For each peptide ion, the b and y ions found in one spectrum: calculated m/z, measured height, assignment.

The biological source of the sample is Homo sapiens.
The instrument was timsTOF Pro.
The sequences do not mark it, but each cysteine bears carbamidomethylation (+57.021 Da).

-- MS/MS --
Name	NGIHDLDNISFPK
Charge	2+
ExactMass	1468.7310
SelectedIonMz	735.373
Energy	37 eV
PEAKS
285.156 [1.000] <b3>
391.234 [0.883] <y3>
478.266 [0.699] <y4>
705.393 [0.961] <y6>
765.353 [0.680] <b7>
820.420 [0.845] <y7>
879.396 [0.689] <b8>
1048.531 [0.543] <y9>
1185.590 [0.563] <y10>
1226.580 [0.320] <b11>

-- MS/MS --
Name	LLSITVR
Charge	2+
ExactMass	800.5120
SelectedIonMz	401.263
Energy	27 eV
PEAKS
274.187 [0.327] <y2>
314.207 [0.458] <b3>
375.235 [0.446] <y3>
488.319 [0.331] <y4>
575.351 [1.000] <y5>
688.435 [0.526] <y6>

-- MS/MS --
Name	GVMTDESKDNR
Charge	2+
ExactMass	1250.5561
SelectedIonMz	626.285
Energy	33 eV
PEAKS
288.138 [0.883] <b3>
289.162 [1.000] <y2>
404.189 [0.945] <y3>
619.316 [0.508] <y5>
748.358 [0.242] <y6>
863.385 [0.484] <y7>
963.409 [0.555] <b9>
964.433 [0.430] <y8>
1095.474 [0.680] <y9>

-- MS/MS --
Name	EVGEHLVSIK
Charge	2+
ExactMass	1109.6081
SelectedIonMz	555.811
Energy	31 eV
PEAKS
260.197 [0.244] <y2>
347.229 [0.208] <y3>
415.182 [0.287] <b4>
446.297 [0.743] <y4>
552.241 [0.644] <b5>
559.381 [0.406] <y5>
665.325 [0.459] <b6>
696.440 [0.544] <y6>
764.394 [0.149] <b7>
851.426 [0.211] <b8>
882.504 [1.000] <y8>
964.510 [0.073] <b9>
981.573 [0.165] <y9>

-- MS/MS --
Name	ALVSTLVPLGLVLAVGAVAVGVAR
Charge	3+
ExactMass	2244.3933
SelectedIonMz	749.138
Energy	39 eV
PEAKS
402.246 [1.000] <y4>
472.277 [0.483] <b5>
572.352 [0.608] <y6>
585.361 [0.667] <b6>
671.420 [0.933] <y7>
742.457 [0.917] <y8>
781.482 [0.433] <b8>
799.478 [0.808] <y9>
831.027 [0.675] <y18(2+)>
898.547 [0.467] <y10>
951.587 [0.292] <b10>
969.584 [0.625] <y11>
1082.668 [0.083] <y12>
1163.740 [0.400] <b12>

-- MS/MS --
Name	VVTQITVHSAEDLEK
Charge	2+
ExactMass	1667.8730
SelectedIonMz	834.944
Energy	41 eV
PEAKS
541.334 [0.460] <b5>
704.346 [1.000] <y6>
791.378 [0.793] <y7>
928.437 [0.839] <y8>
1027.505 [0.759] <y9>
1128.553 [0.598] <y10>

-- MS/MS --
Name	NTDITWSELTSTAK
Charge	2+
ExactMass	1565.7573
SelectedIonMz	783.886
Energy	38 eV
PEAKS
216.098 [1.000] <b2>
406.230 [0.701] <y4>
507.277 [0.616] <y5>
731.336 [0.367] <b6>
749.404 [0.582] <y7>
836.436 [0.537] <y8>
1123.563 [0.593] <y10>
1351.674 [0.480] <y12>

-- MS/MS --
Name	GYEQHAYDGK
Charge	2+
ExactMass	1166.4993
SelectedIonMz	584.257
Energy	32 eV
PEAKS
319.161 [0.182] <y3>
350.135 [0.228] <b3>
478.193 [0.535] <b4>
482.225 [0.416] <y4>
553.262 [1.000] <y5>
615.252 [0.434] <b5>
686.289 [0.205] <b6>
690.321 [0.616] <y6>
818.379 [0.483] <y7>
849.353 [0.107] <b7>
947.422 [0.277] <y8>
964.380 [0.223] <b8>
1021.401 [0.223] <b9>

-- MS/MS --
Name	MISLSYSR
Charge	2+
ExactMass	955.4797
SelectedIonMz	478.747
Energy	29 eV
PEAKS
332.164 [0.991] <b3>
625.330 [0.860] <y5>
695.343 [0.833] <b6>
712.362 [1.000] <y6>
825.446 [0.526] <y7>

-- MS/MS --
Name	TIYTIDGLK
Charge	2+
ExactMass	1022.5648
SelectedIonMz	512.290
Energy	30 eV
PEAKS
215.139 [0.439] <b2>
317.218 [0.355] <y3>
432.245 [0.340] <y4>
545.329 [0.344] <y5>
646.377 [0.611] <y6>
809.440 [1.000] <y7>
922.524 [0.073] <y8>

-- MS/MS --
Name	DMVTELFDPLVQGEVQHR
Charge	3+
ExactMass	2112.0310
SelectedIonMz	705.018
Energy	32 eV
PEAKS
346.143 [0.548] <b3>
440.236 [0.557] <y3>
447.191 [0.402] <b4>
539.305 [0.192] <y4>
576.233 [0.365] <b5>
581.820 [0.621] <y10(2+)>
639.333 [0.420] <y11(2+)>
712.868 [1.000] <y12(2+)>
725.369 [0.338] <y6>
769.410 [0.557] <y13(2+)>
853.427 [0.388] <y7>
884.455 [0.484] <y15(2+)>
933.989 [0.767] <y16(2+)>
951.413 [0.288] <b8>
952.496 [0.343] <y8>
1065.580 [0.301] <y9>
1162.633 [0.365] <y10>
1537.812 [0.173] <y13>

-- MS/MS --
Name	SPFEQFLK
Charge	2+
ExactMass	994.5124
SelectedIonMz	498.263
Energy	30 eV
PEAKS
260.197 [0.071] <y2>
332.160 [0.136] <b3>
407.265 [0.180] <y3>
461.203 [0.080] <b4>
535.324 [0.210] <y4>
589.262 [0.217] <b5>
664.366 [1.000] <y5>
736.330 [0.232] <b6>
811.435 [0.991] <y6>
849.414 [0.090] <b7>
908.488 [0.311] <y7>